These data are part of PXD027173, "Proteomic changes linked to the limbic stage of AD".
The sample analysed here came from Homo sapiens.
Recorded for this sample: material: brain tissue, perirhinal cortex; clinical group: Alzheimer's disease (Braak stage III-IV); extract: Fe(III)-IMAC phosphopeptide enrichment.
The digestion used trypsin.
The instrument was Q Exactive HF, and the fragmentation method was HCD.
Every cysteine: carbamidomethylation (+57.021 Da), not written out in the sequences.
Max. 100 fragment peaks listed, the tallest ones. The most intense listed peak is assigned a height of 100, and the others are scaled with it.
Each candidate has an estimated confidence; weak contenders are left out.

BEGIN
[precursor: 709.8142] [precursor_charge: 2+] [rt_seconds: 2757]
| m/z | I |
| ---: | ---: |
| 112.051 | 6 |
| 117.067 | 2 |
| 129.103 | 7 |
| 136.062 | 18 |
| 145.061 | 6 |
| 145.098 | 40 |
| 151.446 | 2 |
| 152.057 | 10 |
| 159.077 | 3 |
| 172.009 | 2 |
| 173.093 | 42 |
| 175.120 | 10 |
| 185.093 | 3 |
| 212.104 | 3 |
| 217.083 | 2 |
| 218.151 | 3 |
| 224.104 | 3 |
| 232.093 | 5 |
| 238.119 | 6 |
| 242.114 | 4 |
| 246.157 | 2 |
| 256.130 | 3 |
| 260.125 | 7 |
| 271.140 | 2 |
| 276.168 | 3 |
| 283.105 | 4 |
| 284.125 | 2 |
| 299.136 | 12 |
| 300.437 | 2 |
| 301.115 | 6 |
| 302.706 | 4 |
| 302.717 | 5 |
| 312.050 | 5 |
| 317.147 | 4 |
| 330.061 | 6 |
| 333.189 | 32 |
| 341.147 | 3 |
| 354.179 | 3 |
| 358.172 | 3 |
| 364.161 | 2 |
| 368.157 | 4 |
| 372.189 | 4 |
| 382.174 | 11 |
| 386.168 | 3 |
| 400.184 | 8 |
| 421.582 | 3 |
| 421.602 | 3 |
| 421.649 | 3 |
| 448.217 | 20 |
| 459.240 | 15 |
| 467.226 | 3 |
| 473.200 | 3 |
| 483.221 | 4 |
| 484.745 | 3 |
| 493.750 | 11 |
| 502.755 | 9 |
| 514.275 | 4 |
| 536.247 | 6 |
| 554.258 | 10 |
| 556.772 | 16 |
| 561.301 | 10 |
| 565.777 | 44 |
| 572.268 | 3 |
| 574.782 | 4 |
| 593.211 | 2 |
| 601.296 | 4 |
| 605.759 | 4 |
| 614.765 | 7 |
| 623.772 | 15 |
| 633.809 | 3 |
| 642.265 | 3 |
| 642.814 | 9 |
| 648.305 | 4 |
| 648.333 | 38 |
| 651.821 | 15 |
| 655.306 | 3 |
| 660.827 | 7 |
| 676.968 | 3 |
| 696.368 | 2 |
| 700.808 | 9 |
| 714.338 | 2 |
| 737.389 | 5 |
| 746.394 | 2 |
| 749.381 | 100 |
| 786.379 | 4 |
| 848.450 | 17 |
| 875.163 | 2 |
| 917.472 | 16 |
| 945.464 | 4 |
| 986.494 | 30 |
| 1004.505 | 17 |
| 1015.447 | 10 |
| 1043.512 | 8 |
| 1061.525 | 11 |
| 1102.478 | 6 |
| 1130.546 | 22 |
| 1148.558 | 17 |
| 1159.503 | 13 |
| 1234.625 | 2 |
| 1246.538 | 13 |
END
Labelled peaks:
m/z 175.120: y1
m/z 276.168: y2
m/z 333.189: y3
m/z 448.217: y4
m/z 561.301: y5
m/z 648.333: y6
m/z 749.381: y7
m/z 848.450: y8
m/z 1015.447: y9
m/z 1102.478: y10
m/z 1159.503: y11
m/z 1246.538: y12
m/z 623.772: y12^2+
m/z 173.093: b2
m/z 260.125: b3
m/z 317.147: b4
m/z 917.472: y9-98
m/z 459.240: y9-98^2+
m/z 1004.505: y10-98
m/z 502.755: y10-98^2+
m/z 1061.525: y11-98
m/z 1148.558: y12-98
m/z 574.782: y12-98^2+
m/z 614.765: y12-18^2+
m/z 242.114: b3-18
m/z 299.136: b4-18
m/z 386.168: b5-18
m/z 473.200: b6-98
m/z 572.268: b7-98
m/z 145.098: a2
m/z 660.827: p-98^2+
m/z 700.808: p-18^2+
m/z 117.067: int SG-28
m/z 145.061: int SG
m/z 159.077: int AS
m/z 232.093: int SGS
ID: TASGSS[Phospho]VTSLDGTR
Estimated confidence: 99%
PTMs: phosphorylation on S6
Elemental formula: C52H92N17O27P
Calculated monoisotopic mass: 1417.6086 Da
Error: +3.7 ppm
Share of listed intensity explained: 58%
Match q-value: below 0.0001
Organism: Homo sapiens
Observed mass: 1417.614 Da
Stretches of unproven order: T1-A2